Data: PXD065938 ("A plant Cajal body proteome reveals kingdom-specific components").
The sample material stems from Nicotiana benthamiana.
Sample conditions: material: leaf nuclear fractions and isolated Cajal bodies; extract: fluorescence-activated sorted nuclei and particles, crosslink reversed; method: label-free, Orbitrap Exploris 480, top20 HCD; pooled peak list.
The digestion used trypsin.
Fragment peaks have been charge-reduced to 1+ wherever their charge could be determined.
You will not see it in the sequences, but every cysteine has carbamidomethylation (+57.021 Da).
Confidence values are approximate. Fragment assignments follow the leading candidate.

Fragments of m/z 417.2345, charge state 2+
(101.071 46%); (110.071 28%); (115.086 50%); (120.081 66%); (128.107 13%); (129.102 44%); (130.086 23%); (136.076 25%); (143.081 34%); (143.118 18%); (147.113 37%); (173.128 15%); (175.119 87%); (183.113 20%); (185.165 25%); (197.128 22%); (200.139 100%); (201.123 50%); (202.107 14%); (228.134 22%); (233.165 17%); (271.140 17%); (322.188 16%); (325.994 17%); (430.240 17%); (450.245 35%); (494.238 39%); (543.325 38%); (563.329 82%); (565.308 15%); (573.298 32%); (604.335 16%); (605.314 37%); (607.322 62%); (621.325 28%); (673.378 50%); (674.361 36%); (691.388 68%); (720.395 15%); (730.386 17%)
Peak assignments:
y1	175.119
y2	322.188
y3	450.245
y4	563.329
y5	691.388
b2	143.081
b3	271.140
y5-NH3	674.361
a2	115.086
imm(Q)	101.071
imm(F)	120.081
Sequences that fit:
1. AAQLQFR (firm, 99%)
Formula: C37H60N12O10
Calculated mass: 832.4555 Da
Precursor mass error: -1.3 ppm
Explained intensity: 39%